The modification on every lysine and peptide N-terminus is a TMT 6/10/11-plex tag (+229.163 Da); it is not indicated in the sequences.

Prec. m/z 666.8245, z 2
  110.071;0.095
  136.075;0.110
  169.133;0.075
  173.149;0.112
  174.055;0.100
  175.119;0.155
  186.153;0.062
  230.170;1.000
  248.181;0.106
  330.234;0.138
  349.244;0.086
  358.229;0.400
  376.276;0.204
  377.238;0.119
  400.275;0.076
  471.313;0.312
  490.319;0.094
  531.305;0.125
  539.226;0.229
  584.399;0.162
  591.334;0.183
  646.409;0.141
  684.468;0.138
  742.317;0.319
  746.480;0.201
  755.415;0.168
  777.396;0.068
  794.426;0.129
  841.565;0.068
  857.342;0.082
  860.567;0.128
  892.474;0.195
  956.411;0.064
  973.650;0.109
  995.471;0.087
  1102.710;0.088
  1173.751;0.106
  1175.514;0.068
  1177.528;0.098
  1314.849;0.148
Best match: FVDGEW(+31.99)YR, probability 90%
Elemental formula: C59[13C]4H86N13[15N]O18
Precursor mass error: -0.3 ppm
Matched intensity: 39%
Bonds covered: 6 of 7
Neutral mass: 1331.634 Da
Ions assigned: 136.075 [immonium Y]; 175.119 [y1+]; 230.170 [cleaved tag]; 349.244 [a1+]; 377.238 [b1+]; 539.226 [y3-NH3+]; 591.334 [b3+]; 742.317 [y5+]; 777.396 [b5+]; 857.342 [y6+]; 956.411 [y7+]; 995.471 [b6+]

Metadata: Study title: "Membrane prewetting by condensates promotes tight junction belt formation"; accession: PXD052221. Origin (species): Canis lupus familiaris. Sample conditions: strain: MDCK-II. The proteins were cleaved with trypsin. MS/MS acquired on Orbitrap Fusion Lumos.